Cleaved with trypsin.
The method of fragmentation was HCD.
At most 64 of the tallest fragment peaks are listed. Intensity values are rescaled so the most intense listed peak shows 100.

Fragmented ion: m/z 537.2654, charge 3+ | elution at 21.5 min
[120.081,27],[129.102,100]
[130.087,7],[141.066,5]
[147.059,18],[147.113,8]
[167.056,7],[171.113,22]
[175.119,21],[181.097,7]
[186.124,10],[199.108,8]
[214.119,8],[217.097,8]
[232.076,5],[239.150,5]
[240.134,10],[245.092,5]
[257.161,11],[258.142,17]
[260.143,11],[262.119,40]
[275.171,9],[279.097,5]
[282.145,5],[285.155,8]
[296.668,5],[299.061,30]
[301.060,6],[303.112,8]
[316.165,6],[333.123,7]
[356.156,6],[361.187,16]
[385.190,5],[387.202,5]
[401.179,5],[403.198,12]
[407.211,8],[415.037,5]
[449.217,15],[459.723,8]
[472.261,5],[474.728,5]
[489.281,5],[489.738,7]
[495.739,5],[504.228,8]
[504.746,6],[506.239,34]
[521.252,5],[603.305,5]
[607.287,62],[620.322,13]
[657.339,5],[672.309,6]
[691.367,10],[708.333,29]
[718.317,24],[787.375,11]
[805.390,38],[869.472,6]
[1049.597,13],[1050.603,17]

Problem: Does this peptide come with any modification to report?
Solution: The answer is yes: propionamide on C12.

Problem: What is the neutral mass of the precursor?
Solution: Neutral mass: 1608.774 Da; formula: (m/z − 1.00728) × 3.

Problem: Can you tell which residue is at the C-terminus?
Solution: That is lysine (K).

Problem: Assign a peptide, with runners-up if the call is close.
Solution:
#1 MKFNVANPTTGC(+71.04)QK: probable, 90%

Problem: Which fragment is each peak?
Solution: 120.081 [imm. F], 129.102 [y1-H2O], 130.087 [y1-NH3], 147.113 [y1], 257.161 [y2-H2O], 258.142 [y2-NH3], 260.143 [b2], 275.171 [y2], 285.155 [internal NVA], 333.123 [internal TGC(+71.04)], 361.187 [internal FNV], 407.211 [b3], 449.217 [y3], 489.281 [internal KFNV], 495.739 [y9²⁺], 504.228 [b4-NH3], 506.239 [y4], 521.252 [b4], 607.287 [y5], 620.322 [b5], 708.333 [y6], 787.375 [y7-H2O], 805.390 [p²⁺]

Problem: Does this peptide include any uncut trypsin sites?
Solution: 1; cleavage was missed after K2.

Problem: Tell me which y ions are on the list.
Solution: y1, y2, y3, y4, y5, y6 and y9.

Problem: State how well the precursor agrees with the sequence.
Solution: Error -0.5 ppm vs. calculated m/z 537.2657.

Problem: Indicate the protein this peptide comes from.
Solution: Small ribosomal subunit protein eS6z (RPS6A, O48549), residues 1 to 14 (shared; other genes: 3).